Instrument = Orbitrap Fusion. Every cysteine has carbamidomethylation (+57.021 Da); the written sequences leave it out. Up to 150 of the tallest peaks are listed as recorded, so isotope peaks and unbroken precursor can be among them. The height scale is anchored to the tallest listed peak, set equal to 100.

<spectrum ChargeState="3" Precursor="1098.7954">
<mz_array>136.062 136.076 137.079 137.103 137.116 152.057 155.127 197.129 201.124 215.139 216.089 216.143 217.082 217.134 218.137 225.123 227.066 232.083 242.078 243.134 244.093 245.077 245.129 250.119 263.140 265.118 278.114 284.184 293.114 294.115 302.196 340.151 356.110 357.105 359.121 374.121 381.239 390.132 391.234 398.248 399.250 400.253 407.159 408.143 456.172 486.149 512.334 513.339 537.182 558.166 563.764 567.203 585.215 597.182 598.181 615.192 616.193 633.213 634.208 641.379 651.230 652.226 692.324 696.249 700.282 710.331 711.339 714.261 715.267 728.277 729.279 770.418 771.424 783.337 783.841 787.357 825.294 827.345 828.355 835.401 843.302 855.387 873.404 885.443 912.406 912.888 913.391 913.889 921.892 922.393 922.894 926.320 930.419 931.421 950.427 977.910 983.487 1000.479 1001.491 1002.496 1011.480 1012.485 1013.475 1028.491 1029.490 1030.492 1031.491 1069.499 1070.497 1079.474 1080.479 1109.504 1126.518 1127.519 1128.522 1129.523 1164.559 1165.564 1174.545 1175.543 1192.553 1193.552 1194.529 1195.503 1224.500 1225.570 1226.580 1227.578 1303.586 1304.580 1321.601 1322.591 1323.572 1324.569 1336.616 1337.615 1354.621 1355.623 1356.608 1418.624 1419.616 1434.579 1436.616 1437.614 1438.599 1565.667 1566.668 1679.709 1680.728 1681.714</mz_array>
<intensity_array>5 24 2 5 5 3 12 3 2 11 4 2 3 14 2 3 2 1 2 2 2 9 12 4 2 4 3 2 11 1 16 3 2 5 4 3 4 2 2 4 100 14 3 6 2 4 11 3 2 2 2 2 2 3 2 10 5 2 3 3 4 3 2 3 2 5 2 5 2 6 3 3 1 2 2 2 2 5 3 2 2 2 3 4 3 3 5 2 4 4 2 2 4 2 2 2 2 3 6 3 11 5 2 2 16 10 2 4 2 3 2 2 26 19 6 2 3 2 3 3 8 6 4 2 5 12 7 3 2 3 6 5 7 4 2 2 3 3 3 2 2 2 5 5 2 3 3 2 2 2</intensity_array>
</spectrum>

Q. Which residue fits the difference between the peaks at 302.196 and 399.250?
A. With a residue mass of 97.053, proline (P) matches the gap of 97.054.

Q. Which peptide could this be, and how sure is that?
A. ELDEGR(+10)YGVYEDENYEVGS(ph)DDEEIPFK(+8)
Estimated confidence: 99%

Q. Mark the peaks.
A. 136.076: Imm-Y, 137.079: Imm-Y isotope, 137.116: y1-H2O, 155.127: y1, 215.139: a2, 216.143: a2 isotope, 217.082: internal DE-CO, 217.134: internal PF-CO, 218.137: internal PF-CO isotope, 225.123: b2-H2O, 227.066: internal DE-H2O, 243.134: b2, 244.093: internal EN, 245.077: internal DE, 245.129: internal PF, 250.119: internal NY-CO, 263.140: internal VY, 265.118: internal YE-CO, 278.114: internal NY, 284.184: y2-H2O, 293.114: internal YE, 294.115: internal YE isotope, 302.196: y2, 340.151: b3-H2O, 356.110: internal EDE-H2O, 359.121: internal DEN, 374.121: internal EDE, 381.239: y3-H2O, 390.132: internal YED-H2O, 399.250: y3, 400.253: y3 isotope, 407.159: internal ENY, 408.143: internal YED, 512.334: y4, 513.339: y4 isotope, 537.182: internal YEDE, 563.764: y10-H3PO4++, 641.379: y5, 692.324: b6-H2O, 710.331: b6, 711.339: b6 isotope, 770.418: y6, 771.424: y6 isotope, 783.337: b13++, 783.841: b13++ isotope, 855.387: b7-H2O, 873.404: b7, 885.443: y7, 912.406: b8-H2O, 912.888: b15-H2O++, 913.391: b8-NH3, 921.892: b15++, 922.393: b15++ isotope, 922.894: b15++ 2nd isotope, 930.419: b8, 931.421: b8 isotope, 977.910: b16-NH3++, 1000.479: y8, 1001.491: a9, 1002.496: a9 isotope, 1011.480: b9-H2O, 1012.485: b9-H2O isotope, 1013.475: b9-H2O 2nd isotope, 1029.490: b9, 1030.492: b9 isotope, 1031.491: b9 2nd isotope, 1069.499: y9-H3PO4, 1070.497: y9-H3PO4 isotope, 1126.518: y10-H3PO4, 1127.519: y10-H3PO4 isotope, 1128.522: y10-H3PO4 2nd isotope, 1129.523: y10-H3PO4 3rd isotope, 1164.559: a10, 1165.564: a10 isotope, 1174.545: b10-H2O, 1175.543: b10-NH3, 1192.553: b10, 1193.552: b10 isotope, 1224.500: y10, 1225.570: y11-H3PO4, 1226.580: y11-H3PO4 isotope, 1227.578: y11-H3PO4 2nd isotope, 1303.586: b11-H2O, 1304.580: b11-NH3, 1321.601: b11, 1322.591: b11 isotope, 1323.572: y11, 1324.569: y11 isotope, 1354.621: y12-H3PO4, 1355.623: y12-H3PO4 isotope, 1356.608: y12-H3PO4 2nd isotope, 1418.624: b12-H2O, 1419.616: b12-H2O isotope, 1434.579: y12-H2O, 1436.616: b12, 1437.614: b12 isotope, 1438.599: b12 2nd isotope, 1565.667: b13, 1566.668: b13 isotope, 1679.709: b14, 1680.728: b14 isotope, 1681.714: b14 2nd isotope

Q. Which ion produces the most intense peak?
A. m/z 399.250 is identified as y3, representing the last 3 residues (PFK), charge 1+.

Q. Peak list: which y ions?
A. y1, y2, y3, y4, y5, y6, y7, y8, y10 and y11.

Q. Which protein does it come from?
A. E3 ubiquitin-protein ligase RNF113A (RNF113A, O15541), residues 235 to 261.

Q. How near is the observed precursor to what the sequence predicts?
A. Theoretical m/z 1098.7929; mass error +2.3 ppm.